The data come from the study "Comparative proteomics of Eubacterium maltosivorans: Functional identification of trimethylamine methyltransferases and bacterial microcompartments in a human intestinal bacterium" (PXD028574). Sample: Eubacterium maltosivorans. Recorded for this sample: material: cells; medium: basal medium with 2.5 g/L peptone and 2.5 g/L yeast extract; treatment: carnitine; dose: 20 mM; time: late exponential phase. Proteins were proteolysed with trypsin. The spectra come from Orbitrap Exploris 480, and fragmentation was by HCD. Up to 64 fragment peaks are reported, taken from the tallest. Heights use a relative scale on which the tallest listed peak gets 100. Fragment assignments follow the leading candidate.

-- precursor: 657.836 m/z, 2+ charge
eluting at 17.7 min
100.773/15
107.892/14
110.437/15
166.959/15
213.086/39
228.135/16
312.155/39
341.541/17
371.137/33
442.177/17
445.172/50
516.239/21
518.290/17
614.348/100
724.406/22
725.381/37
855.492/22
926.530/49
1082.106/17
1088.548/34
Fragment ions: y5 614.35, y7 855.49, y8 926.53, y6-H2O 724.41, y6-NH3 725.38, b3-H2O 371.14, b4-H2O 442.18
Proposed sequence: EMQALQPELQK
How sure: 0.90
PTMs: none
Elemental formula: C56H95N15O19S
Observed mass: 1313.657 Da
Residues whose order the peaks leave open: E1-Q3, L5-Q6, P7-K11